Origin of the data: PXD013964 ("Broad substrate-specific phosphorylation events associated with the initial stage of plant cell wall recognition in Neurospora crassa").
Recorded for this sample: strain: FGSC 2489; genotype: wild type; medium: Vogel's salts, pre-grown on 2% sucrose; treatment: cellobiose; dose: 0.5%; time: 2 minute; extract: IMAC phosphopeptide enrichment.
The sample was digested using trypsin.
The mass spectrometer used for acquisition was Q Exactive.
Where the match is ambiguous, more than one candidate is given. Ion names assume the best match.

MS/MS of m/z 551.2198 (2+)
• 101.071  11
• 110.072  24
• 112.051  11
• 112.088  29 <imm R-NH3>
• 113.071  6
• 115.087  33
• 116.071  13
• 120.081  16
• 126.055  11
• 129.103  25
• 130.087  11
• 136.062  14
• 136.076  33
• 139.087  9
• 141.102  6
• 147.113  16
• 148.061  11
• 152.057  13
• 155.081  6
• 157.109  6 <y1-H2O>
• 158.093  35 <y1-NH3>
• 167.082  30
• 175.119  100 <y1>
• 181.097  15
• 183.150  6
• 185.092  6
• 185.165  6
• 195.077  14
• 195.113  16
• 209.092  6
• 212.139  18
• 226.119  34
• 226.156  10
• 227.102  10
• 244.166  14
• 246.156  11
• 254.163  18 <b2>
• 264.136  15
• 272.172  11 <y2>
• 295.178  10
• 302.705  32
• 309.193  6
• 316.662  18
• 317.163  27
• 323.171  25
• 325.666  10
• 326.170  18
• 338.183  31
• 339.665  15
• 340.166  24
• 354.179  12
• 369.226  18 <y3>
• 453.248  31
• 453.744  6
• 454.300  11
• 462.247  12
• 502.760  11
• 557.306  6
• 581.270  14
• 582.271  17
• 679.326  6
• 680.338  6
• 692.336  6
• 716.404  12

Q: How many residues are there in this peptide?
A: The peptide has 8 residues.

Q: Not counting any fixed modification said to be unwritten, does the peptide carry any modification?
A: Yes, namely phosphorylation on S3 and phosphorylation on T5.

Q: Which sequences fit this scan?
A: RPS[+79.9663]MT[+79.9663]PPR, 95%